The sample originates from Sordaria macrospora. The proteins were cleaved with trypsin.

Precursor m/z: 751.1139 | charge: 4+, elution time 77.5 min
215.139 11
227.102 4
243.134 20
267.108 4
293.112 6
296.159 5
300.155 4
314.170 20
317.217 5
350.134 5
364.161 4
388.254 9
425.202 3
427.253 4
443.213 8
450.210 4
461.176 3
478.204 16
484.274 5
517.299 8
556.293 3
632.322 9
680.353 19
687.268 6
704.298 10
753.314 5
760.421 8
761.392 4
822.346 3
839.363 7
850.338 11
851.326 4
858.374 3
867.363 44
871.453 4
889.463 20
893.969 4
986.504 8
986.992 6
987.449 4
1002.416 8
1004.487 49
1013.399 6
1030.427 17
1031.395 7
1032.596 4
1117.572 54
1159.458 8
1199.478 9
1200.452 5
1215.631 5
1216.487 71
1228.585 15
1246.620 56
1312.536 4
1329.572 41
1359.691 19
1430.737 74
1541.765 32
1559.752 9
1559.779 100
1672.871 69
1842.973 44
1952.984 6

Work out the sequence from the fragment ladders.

The precursor appears at m/z 751.1139 with charge 4+; its neutral mass is 3000.426 Da.

y series, C-terminal end first, starting from the mass of water plus a proton (19.018):
y? 317.217: +298.199 = a stretch of undetermined residues
y? 388.254: +71.037 = A
y? 517.299: +129.045 = E
y? 632.322: +115.023 = D
y? 760.421: +128.099 = K
y? 889.463: +129.042 = E
y? 1004.487: +115.024 = D
y? 1117.572: +113.085 = L/I
y? 1246.620: +129.048 = E
y? 1359.691: +113.071 = L/I
y? 1430.737: +71.046 = A
y? 1559.779: +129.042 = E
y? 1672.871: +113.092 = L/I
y? 1842.973: +170.102 = possibly A + V, or G + L/I (order not shown)
From the final y ion to the whole peptide (MH+): 1158.46 = a stretch of undetermined residues

Reading from the N-terminal end, the b series starts at a proton (1.007):
b? 478.204: +477.197 = a stretch of undetermined residues
b? 704.298: +226.094 = possibly E + P (order not shown)
b? 867.363: +163.065 = Y
b? 1030.427: +163.064 = Y
b? 1159.458: +129.031 = E
b? 1216.487: +57.029 = G
b? 1329.572: +113.085 = L/I

Result: (477.197 Da)(226.094 Da)YYEGLLEALELDEKDEA(298.199 Da), incomplete where a mass is shown. Mass does not tell L from I, so L stands for either.

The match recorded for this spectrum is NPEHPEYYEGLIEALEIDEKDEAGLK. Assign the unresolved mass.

NPEH weighs 477.197, for the gap of 477.197.
PE weighs 226.095, for the gap of 226.094.
GLK weighs 298.200, for the gap of 298.199.
Calculated mass 3000.424 Da; observed 3000.426 Da.

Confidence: very high, 99%
Marked peaks:
317.217: y3
388.254: y4
517.299: y5
632.322: y6
760.421: y7
889.463: y8
1004.487: y9
1117.572: y10
1246.620: y11
1359.691: y12
680.353: y12++
1430.737: y13
1559.779: y14
1672.871: y15
1842.973: y17
986.504: y18++
478.204: b4
704.298: b6
867.363: b7
1030.427: b8
1159.458: b9
1216.487: b10
1329.572: b11
871.453: y8-H2O
987.449: y9-NH3
1541.765: y14-H2O
461.176: b4-NH3
687.268: b6-NH3
850.338: b7-NH3
1013.399: b8-NH3
1312.536: b11-NH3
450.210: a4
839.363: a7
215.139: IE-CO internal
227.102: PE internal
243.134: IE internal
267.108: EH internal
293.112: EY internal
296.159: IEA-H2O internal
300.155: EGL internal
314.170: IEA internal
350.134: YEG internal
364.161: PEH internal
427.253: LIEA internal
443.213: EALE internal
753.314: PEHPEY internal